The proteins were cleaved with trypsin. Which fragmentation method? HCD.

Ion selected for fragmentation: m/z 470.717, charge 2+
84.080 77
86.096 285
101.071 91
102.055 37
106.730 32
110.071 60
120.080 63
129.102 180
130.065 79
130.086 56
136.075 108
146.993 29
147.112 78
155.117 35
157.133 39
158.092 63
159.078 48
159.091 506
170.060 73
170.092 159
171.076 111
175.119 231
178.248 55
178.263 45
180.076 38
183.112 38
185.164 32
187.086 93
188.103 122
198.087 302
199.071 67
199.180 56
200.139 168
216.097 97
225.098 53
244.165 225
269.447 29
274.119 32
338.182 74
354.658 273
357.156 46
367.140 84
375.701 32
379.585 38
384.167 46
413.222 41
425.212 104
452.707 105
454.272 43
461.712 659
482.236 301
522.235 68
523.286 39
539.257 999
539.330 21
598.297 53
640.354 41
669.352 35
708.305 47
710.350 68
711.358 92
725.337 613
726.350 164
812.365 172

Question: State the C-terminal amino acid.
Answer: The residue is arginine (R).

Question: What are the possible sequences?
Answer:
- QSWGGSYR | 99%

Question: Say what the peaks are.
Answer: 539.257 [y5] | 461.712 [prec-H2O++] | 725.337 [y6] | 159.091 [W immonium] | 198.087 [b2-H2O] | 482.236 [y4] | 354.658 [y6-NH3++] | 175.119 [y1] | 812.365 [y7] | 188.103 [a2] | 136.075 [Y immonium] | 425.212 [y3] | 216.097 [b2] | 101.071 [a1] | 338.182 [y2] | 522.235 [y5-NH3] | 199.071 [b2-NH3] | 158.092 [y1-NH3] | 708.305 [y6-NH3] | 384.167 [b3-H2O] | 274.119 [SW internal]

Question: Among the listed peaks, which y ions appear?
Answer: y1, y2, y3, y4, y5, y6 and y7.

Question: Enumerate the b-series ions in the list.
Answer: b2.

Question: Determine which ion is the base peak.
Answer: You are looking at y5 at m/z 539.257, which corresponds to the last 5 residues (GGSYR), charge 1+.

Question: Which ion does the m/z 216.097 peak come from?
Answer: At m/z 216.097: b2, corresponding to the first 2 residues (QS), charge 1+.